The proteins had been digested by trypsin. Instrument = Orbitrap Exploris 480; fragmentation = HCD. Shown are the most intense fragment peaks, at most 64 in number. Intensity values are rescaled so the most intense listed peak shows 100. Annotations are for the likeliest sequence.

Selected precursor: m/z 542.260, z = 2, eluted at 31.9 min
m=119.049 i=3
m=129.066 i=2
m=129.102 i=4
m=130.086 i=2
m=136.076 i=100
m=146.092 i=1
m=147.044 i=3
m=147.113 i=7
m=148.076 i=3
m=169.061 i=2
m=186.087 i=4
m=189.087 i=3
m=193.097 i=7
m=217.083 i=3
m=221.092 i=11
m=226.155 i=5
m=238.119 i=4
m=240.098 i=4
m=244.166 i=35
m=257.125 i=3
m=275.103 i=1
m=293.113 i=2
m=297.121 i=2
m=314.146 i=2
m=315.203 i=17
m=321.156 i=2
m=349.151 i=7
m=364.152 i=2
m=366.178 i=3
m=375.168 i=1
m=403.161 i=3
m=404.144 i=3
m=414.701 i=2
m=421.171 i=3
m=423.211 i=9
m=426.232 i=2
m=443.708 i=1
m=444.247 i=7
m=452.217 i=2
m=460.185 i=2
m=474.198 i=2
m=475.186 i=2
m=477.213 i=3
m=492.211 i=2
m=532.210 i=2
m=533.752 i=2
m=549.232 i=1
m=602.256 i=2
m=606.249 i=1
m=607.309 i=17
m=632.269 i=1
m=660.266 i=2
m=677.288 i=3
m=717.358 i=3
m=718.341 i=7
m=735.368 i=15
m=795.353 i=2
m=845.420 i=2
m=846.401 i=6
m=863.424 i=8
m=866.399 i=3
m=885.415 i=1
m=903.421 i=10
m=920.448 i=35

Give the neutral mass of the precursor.
Taking the proton mass 1.00728 off the m/z and then multiplying by 2 gives 1082.505 Da.

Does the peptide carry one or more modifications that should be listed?
No modification to report.

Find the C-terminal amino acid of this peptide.
Lysine, K.

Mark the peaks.
y1 +K: 147.113
y2 +P: 244.166
y3 +A: 315.203
y4 +E: 444.247
y5 +Y: 607.309
y6 +Q: 735.368
y7 +Q: 863.424
y8 +G: 920.448
b2 +YG: 221.092
b3 +Q: 349.151
b4 +Q: 477.213
y1-18: 129.102
y1-17: 130.086
y2-18: 226.155
y4-18: 426.232
y6-18: 717.358
y6-17: 718.341
y7-18: 845.420
y7-17: 846.401
y7-18^2+: 423.211
y8-17: 903.421
y8-17^2+: 452.217
b4-17: 460.185
a2: 193.097
a3: 321.156
int GQ: 186.087
int QQ: 257.125
int YE-18: 275.103
int YE: 293.113
int GQQ: 314.146
int YEA: 364.152
int QYE-18: 403.161
int QYE: 421.171
int QYEA: 492.211
int QQYE: 549.232
imm Y: 136.076

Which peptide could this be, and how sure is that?
YGQQYEAPK
Match confidence: 99%

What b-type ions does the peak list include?
b2, b3 and b4.

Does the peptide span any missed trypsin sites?
The peptide contains none.

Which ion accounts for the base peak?
The annotation at m/z 136.076 is imm Y, which stands for the immonium ion of tyrosine.

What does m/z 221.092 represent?
m/z 221.092 is assigned as b2, that is, the first 2 residues (YG), charge 1+.